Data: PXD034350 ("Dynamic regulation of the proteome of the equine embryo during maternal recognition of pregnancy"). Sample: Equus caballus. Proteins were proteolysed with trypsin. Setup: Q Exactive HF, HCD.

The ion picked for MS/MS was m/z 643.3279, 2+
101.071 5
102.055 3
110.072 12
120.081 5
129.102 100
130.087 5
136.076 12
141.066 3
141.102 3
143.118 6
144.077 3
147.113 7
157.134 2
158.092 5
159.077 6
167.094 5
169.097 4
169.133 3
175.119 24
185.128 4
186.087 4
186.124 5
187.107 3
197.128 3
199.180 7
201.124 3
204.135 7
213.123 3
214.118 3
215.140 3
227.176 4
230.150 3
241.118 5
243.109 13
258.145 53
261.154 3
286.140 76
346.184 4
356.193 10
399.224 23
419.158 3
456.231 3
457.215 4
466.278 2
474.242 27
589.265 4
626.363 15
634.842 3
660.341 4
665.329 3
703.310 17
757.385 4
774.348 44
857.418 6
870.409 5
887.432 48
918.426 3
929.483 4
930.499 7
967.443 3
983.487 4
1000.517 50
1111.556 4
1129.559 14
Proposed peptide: [Carbamidomethyl]-VEIIANDQGNR
Probability correct: 80%
Alternative assignments: something unlisted [20%]
Neutral mass: 1284.641 Da
Assignments: 101.071 immonium Q, 102.055 immonium E, 129.102 a1, 157.134 int. IA-CO, 158.092 y1-NH3, 175.119 y1, 185.128 int. IA, 186.087 int. AN, 199.180 int. II-CO, 227.176 int. II, 258.145 a2, 286.140 b2, 346.184 y3, 399.224 b3, 456.231 y4-H2O, 457.215 y4-NH3, 474.242 y4, 589.265 y5, 703.310 y6, 774.348 y7, 870.409 y8-NH3, 887.432 y8, 983.487 y9-NH3, 1000.517 y9, 1129.559 y10